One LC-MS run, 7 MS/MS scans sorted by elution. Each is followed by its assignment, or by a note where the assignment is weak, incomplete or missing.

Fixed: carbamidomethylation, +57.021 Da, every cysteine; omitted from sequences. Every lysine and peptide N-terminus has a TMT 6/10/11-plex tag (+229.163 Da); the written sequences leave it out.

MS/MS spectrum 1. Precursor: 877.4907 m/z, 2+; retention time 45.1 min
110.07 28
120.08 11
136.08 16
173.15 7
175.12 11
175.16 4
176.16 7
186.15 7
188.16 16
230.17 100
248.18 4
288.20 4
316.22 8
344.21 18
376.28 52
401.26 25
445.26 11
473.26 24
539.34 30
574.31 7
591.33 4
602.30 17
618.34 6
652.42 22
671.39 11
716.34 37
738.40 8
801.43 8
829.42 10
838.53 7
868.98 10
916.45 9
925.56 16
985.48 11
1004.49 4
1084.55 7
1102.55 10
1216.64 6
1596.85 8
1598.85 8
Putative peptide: NQ(+0.98)ENISSVLYK
Conf.: 0.50
Also possible: NQ(+0.98)ENLSSVLYK - 0.50
Marked peaks (top candidate):
  136.08 imm(Y)
  230.17 intact tag
  316.22 a1
  344.21 b1
  376.28 y1
  445.26 a2
  473.26 b2
  539.34 y2
  574.31 a3
  602.30 b3
  652.42 y3
  716.34 b4
  801.43 a5
  829.42 b5
  838.53 y5
  868.98 prec-NH3^2+
  916.45 b6
  925.56 y6
  985.48 b7-H2O
  1084.55 b8-H2O
  1102.55 b8

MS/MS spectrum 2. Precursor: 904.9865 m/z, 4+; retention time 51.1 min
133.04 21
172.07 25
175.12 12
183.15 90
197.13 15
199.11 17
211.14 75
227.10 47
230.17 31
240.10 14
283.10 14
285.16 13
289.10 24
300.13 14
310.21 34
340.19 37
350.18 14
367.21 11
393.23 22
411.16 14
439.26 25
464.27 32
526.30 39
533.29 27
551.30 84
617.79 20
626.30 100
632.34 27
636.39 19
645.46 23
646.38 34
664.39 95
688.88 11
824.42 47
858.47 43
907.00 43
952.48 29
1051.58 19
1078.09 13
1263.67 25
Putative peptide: YASICQQNGIVPIVEPEILPDGD(-18.01)HDLKR
Conf.: 0.20
Also possible: YASICQQNGIVPIVEPEILPDGDHD(-18.01)LKR - 0.20
Marked peaks (top candidate):
  133.04 imm(C(cam))
  172.07 internal NG
  175.12 y1
  183.15 internal PI-CO
  197.13 internal VP
  199.11 internal EP-CO
  211.14 internal PI
  227.10 internal EP
  230.17 intact tag
  285.16 internal NGI
  289.10 internal CQ
  300.13 internal QNG
  310.21 internal IVP
  340.19 internal PEI
  393.23 b1
  439.26 internal PIVE
  464.27 b2
  526.30 y7^2+
  533.29 b3-H2O
  551.30 b3
  632.34 y9^2+
  636.39 a4
  645.46 y3
  646.38 b4-H2O
  664.39 b4
  688.88 y10^2+
  824.42 b5
  858.47 y13^2+
  952.48 b6
  1051.58 y7
  1263.67 y9

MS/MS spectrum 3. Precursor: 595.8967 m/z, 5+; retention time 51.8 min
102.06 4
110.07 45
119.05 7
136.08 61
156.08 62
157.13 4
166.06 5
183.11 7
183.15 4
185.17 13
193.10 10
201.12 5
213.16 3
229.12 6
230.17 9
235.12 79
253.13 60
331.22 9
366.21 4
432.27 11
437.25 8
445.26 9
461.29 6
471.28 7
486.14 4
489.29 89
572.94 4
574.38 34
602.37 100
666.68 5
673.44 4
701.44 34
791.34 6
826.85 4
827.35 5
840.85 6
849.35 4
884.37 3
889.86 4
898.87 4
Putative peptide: TTGIVM(+15.99)DSGDGVTHTVPIYEGYALPH
Conf.: 0.80
Also possible: TTGIVMDSGDGVTHTVP(+15.99)IYEGYALPH - 0.10
Marked peaks (top candidate):
  102.06 imm(E)
  110.07 imm(H)
  136.08 imm(Y)
  156.08 y1
  183.11 internal VT-H2O
  185.17 internal IV-CO
  201.12 internal VT
  213.16 internal IV
  230.17 intact tag
  235.12 y2-H2O
  253.13 y2
  331.22 b1
  366.21 y3
  432.27 b2
  437.25 y4
  461.29 a3
  471.28 b3-H2O
  489.29 b3
  574.38 a4
  602.37 b4
  673.44 a5
  701.44 b5

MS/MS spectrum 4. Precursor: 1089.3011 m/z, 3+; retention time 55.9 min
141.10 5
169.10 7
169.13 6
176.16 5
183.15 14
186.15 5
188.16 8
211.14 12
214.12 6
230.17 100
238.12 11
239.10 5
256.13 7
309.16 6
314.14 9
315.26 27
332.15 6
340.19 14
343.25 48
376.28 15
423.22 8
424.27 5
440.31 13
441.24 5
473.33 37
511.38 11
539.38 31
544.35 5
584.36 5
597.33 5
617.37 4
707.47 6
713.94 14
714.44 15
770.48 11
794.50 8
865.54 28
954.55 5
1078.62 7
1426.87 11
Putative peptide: LPVPASAPLETASFDLPIEQKEPK with an M+1 precursor
Conf.: 0.90
Also possible: none close
Matched intensity: 84%
Marked peaks:
  141.10 internal PA-CO
  169.10 internal PA
  183.15 internal PL-CO
  211.14 internal PL
  230.17 intact tag
  238.12 internal PAS-H2O
  256.13 internal PAS
  315.26 a1
  340.19 internal PLE
  343.25 b1
  376.28 y1
  440.31 b2
  441.24 internal PLET
  473.33 y2
  511.38 a3
  539.38 b3
  544.35 y5^2+
  584.36 y3-H2O
  707.47 b5
  713.94 y8^2+
  714.44 y8^2+ iso1
  770.48 y9^2+
  794.50 b6
  865.54 b7
  954.55 internal PIEQKE
  1426.87 y8

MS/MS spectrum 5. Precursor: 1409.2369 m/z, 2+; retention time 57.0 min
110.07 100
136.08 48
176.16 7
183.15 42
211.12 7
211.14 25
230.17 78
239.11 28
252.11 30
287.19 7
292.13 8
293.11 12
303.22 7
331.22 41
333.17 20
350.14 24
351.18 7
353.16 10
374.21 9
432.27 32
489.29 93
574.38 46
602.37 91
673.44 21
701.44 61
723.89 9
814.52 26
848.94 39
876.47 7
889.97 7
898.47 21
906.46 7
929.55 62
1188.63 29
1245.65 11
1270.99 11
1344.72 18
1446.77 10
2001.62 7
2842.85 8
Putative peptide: TTGIVLDSGDGVTHNVPIYEGYALP
Conf.: 0.99
Also possible: none close
Matched intensity: 86%
Marked peaks:
  110.07 imm(H)
  136.08 imm(Y)
  211.12 internal TH-CO
  211.14 y2-H2O
  230.17 intact tag
  239.11 internal TH
  252.11 internal HN
  292.13 internal GYA
  293.11 internal YE
  303.22 a1
  331.22 b1
  350.14 internal YEG
  351.18 internal HNV
  353.16 internal THN
  374.21 internal PIY
  432.27 b2
  489.29 b3
  574.38 a4
  602.37 b4
  701.44 b5
  814.52 b6
  848.94 b15^2+
  889.97 b16-NH3^2+
  898.47 b16^2+
  929.55 b7
  1188.63 b10
  1245.65 b11
  1344.72 b12

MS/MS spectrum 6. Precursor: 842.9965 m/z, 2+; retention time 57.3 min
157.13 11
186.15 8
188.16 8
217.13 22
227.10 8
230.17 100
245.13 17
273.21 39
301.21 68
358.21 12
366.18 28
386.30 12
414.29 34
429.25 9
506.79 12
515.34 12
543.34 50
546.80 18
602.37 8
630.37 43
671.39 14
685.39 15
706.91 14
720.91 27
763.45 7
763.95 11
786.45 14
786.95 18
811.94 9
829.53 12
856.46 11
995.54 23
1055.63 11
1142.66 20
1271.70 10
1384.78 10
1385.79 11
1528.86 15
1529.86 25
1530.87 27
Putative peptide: ALESPERPFLAIL
Conf.: 0.99
Also possible: none close
Matched intensity: 75%
Marked peaks:
  217.13 internal PF-CO
  227.10 internal PE
  230.17 intact tag
  245.13 internal PF
  273.21 a1
  301.21 b1
  358.21 internal PFL
  386.30 a2
  414.29 b2
  429.25 internal PFLA
  506.79 b7^2+
  515.34 a3
  543.34 b3
  546.80 b8-NH3^2+
  602.37 a4
  630.37 b4
  685.39 b10^2+
  720.91 b11^2+
  829.53 y7
  856.46 b6
  995.54 b7-NH3
  1055.63 y9
  1142.66 y10
  1271.70 y11
  1384.78 y12
  1385.79 y12 iso1

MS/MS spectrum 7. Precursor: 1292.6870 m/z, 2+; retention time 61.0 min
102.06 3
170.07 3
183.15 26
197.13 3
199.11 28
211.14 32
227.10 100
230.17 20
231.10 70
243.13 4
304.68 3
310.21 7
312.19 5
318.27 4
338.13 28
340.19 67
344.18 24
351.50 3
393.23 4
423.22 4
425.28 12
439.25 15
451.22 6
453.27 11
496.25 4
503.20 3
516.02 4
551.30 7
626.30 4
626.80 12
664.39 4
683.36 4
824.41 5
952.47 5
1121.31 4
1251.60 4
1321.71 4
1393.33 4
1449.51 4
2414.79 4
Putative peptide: YASICQQNGIVPIVEPEILPD
Conf.: 0.90
Also possible: none close
Matched intensity: 44%
Marked peaks:
  102.06 imm(E)
  230.17 intact tag
  231.10 y2
  310.21 internal IVP
  340.19 internal PEI
  344.18 y3
  393.23 b1
  439.25 y4-H2O
  453.27 internal PEIL
  551.30 b3
  664.39 b4
  683.36 y6
  952.47 b6
  1251.60 b9

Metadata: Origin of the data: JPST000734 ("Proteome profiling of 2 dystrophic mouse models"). Taxonomy: Mus musculus. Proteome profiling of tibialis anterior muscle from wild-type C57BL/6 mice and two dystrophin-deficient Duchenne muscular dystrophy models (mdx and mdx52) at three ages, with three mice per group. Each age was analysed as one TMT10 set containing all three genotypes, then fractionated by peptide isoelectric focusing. Experimental condition: strain: C57BL/6 background; material: tibialis anterior muscle; health: mixed: healthy and Duchenne muscular dystrophy models; time: 80 weeks of age; multiplexed genotypes: wild type, mdx, mdx52 (3 mice each); fraction: IEF fraction 47. Enzyme: trypsin. Which instrument and fragmentation? Q Exactive and HCD.